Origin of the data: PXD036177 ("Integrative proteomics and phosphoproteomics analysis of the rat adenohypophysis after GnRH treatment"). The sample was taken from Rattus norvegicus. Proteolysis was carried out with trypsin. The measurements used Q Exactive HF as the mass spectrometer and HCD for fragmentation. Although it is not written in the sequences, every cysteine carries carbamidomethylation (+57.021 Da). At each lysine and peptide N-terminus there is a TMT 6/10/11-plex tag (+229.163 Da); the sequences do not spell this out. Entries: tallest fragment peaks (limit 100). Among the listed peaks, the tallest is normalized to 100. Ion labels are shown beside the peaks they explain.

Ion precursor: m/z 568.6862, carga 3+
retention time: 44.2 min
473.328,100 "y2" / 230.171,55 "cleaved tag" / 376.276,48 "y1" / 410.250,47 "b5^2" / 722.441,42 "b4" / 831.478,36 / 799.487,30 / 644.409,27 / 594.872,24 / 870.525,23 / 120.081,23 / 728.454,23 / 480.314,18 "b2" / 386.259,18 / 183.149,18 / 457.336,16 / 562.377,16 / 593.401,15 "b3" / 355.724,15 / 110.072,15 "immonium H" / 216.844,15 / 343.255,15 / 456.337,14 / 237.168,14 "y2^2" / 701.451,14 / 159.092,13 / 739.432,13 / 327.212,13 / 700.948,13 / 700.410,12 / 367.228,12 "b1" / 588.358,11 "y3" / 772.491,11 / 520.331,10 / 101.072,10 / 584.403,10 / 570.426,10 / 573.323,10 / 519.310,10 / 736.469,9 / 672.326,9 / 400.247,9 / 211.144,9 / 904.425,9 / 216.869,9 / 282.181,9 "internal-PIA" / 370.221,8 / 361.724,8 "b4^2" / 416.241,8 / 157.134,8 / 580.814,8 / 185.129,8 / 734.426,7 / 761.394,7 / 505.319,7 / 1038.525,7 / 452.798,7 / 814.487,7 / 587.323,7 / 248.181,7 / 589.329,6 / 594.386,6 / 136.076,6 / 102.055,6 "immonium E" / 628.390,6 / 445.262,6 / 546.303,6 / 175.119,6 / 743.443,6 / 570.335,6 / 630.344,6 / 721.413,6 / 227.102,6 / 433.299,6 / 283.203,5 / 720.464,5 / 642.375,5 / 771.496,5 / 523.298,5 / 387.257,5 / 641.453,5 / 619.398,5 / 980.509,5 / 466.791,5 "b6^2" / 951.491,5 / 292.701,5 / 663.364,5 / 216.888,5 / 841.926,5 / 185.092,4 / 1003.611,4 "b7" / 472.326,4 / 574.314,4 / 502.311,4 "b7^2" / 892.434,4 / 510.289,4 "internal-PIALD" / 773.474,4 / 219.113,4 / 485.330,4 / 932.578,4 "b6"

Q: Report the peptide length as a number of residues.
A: Residue count: 11.

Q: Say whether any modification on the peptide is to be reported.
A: Negative.

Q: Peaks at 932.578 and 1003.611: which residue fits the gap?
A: The residue matching the gap of 71.033 is alanine (A), residue mass 71.037.

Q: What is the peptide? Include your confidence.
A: HLLEPIALDPK
Probability correct: 99%